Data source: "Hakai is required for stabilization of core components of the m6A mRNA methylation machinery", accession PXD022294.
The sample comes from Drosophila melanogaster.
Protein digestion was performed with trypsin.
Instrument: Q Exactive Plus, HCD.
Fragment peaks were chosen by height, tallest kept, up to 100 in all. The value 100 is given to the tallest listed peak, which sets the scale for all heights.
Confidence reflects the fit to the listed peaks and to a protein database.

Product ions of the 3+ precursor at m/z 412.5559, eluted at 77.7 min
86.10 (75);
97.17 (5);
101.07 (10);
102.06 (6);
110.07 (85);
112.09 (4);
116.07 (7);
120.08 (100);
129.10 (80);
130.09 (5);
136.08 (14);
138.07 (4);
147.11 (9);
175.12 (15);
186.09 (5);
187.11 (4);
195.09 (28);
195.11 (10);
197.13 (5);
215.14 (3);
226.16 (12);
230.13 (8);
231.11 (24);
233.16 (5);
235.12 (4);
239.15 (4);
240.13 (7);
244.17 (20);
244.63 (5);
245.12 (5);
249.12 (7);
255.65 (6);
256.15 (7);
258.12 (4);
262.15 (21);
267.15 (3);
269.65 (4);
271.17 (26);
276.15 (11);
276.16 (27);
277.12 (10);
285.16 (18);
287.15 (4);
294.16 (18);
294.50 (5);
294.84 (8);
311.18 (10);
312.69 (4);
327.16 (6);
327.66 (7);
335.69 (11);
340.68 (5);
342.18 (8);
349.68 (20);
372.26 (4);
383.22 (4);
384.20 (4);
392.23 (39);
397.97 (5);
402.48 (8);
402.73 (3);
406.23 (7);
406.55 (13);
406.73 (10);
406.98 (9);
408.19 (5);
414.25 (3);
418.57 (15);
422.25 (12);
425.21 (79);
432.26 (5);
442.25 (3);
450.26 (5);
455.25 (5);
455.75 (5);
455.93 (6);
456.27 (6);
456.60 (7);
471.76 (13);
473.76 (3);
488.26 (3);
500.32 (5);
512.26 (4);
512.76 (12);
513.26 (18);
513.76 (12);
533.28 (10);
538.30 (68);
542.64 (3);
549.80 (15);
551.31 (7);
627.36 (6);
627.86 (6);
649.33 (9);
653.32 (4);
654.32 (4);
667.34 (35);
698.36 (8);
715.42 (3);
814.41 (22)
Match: HGVKFEIYSR
Assignment confidence: 99%
Theoretical neutral mass: 1234.6459 Da
Mass error: +0.0 ppm
Explained intensity: 57%
Bond coverage: 9 of 9
Measured neutral mass: 1234.646 Da
Stretches of unproven order: none
Interpreted peaks:
- immonium F, 120.08
- immonium H, 110.07
- y3, 425.21
- immonium L/I, 86.10
- y4, 538.30
- y5, 667.34
- b2, 195.09
- b5-H2O++, 276.16
- y6, 814.41
- y2, 262.15
- b6++, 349.68
- b3, 294.16
- b5++, 285.16
- y9++, 549.80
- y1, 175.12
- immonium Y, 136.08
- p-H2O+++, 406.55
- y7++, 471.76
- b4, 422.25
- b3-H2O, 276.15
- int. FE, 277.12
- y5-H2O, 649.33
- b6, 698.36
- b5-H2O, 551.31
- b7++, 406.23
- int. FE-CO, 249.12
- immonium E, 102.06
- y2-NH3, 245.12
- int. GVKF, 432.26
- b6-H2O++, 340.68
- y3-NH3, 408.19
- y4++, 269.65
- immonium R-NH3, 112.09